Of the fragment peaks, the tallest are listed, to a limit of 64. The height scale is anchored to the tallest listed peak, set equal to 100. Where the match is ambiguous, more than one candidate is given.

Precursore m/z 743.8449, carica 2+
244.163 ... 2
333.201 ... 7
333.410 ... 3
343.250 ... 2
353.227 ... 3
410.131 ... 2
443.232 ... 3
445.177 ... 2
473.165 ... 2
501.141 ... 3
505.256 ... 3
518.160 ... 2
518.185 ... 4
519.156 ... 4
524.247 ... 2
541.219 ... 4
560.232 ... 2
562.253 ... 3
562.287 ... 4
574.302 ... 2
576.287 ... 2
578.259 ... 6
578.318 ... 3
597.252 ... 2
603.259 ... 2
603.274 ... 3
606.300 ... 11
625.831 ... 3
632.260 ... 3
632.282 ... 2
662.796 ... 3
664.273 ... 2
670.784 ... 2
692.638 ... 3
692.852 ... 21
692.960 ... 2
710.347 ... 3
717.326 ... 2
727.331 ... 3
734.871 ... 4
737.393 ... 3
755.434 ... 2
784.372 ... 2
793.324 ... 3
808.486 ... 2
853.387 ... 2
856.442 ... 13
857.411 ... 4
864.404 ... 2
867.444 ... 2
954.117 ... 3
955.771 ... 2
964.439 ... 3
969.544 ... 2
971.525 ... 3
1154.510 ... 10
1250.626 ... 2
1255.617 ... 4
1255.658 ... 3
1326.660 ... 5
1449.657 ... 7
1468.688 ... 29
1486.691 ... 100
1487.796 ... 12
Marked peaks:
333.201: y2
505.256: y4
606.300: y5
856.442: y7
969.544: y8
1255.617: y11
1326.660: y12
518.160: b5
1154.510: b11
670.784: b12²⁺
562.287: y10-NH3²⁺
501.141: b5-NH3
727.331: b7-NH3
964.439: b9-H2O
1486.691: parent
Sequences that fit:
1) C(+57.02)ADGNILHTGDWK [0.99]
Modified residues: carbamidomethylation on C1
Elemental formula: C63H95N19O21S
Calculated monoisotopic mass: 1485.6671 Da
Bond coverage: 8 of 12
Order taken from the database: D3-N5, L7-H8, G10-D11

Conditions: The origin of the sample is Arabidopsis thaliana. Recorded for this sample: material: seedlings; time: 10 days; extract: anti-GFP immunoprecipitation. The protein sample was treated with trypsin for digestion. Setup: timsTOF Pro, CID.